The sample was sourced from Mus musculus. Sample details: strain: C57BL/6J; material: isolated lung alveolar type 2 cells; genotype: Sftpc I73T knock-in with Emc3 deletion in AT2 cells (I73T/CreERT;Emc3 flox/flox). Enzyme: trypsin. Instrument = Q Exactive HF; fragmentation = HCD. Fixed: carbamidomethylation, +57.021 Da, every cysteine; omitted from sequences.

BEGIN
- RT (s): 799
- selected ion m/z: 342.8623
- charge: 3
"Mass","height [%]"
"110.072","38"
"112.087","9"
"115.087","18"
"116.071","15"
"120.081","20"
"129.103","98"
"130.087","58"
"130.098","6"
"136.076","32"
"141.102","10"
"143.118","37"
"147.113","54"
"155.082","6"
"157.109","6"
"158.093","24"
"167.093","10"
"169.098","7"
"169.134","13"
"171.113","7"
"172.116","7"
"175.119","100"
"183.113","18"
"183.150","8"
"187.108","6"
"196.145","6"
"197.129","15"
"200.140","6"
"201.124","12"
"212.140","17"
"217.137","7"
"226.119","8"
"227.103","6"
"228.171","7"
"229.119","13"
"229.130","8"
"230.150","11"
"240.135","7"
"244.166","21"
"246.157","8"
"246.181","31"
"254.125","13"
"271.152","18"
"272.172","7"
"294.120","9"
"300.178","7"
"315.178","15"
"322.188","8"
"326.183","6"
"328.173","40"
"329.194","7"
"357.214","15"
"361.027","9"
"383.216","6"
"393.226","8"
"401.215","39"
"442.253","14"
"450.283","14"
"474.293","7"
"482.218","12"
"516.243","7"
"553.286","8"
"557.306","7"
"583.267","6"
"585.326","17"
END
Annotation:
y1 147.113
y2 246.181
y4 474.293
b2 271.152
b3 328.173
b5 553.286
y1-H2O 129.103
y1-NH3 130.087
y2-H2O 228.171
y3-H2O 357.214
y5-NH3 585.326
b2-NH3 254.125
a3 300.178
imm. R-NH3 112.087
Best match: NRGPQVEVK
Match confidence: 0.99
Modified residues: none
Formula: C43H75N15O14
Theoretical neutral mass: 1025.5618 Da
Explained intensity: 35%
Cleavages seen: 5 of 8
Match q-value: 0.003
Source protein: Periplakin (Ppl, Q9R269)
Protein positions: 1219-1227
Species: Mus musculus
Precursor neutral mass: 1025.565 Da
Order taken from the database: N1-R2, P4-Q5, V6-E7